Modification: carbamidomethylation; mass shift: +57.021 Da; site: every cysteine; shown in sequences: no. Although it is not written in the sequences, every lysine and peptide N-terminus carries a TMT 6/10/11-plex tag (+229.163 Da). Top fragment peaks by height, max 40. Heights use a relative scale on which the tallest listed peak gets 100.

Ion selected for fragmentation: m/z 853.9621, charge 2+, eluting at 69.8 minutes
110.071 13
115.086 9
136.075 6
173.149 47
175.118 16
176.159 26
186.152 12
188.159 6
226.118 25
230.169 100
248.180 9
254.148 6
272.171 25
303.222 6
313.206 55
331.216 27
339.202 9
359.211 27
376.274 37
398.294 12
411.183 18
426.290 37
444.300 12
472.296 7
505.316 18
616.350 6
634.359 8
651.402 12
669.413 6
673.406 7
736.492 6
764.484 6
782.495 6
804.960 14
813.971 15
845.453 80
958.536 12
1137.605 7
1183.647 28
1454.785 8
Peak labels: 230.17 (cleaved tag) | 339.20 (internal LPQ) | 376.27 (y1) | 411.18 (b1) | 426.29 (b2-H3PO4) | 505.32 (y2) | 616.35 (y3-H2O) | 634.36 (y3) | 651.40 (b4-H3PO4) | 764.48 (b5-H3PO4) | 845.45 (y5) | 958.54 (y6) | 1183.65 (y8)
Candidate sequences: {"T[Phospho]LPQLPNEEK": "very strong"}
Modified residues: phosphorylation on T1 | Molecular formula: C67[13C]8H126N15[15N]2O25P | Theoretical neutral mass: 1705.9057 Da | Source protein: Centrosomal protein of 170 kDa (CEP170, Q5SW79) | Protein positions: 644-653

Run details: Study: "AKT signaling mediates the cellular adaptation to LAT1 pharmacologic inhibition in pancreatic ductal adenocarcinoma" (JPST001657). This one is from Homo sapiens. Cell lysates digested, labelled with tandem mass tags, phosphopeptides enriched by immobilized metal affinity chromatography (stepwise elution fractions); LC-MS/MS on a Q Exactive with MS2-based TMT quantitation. Digestion was done with trypsin. Instrument: Q Exactive.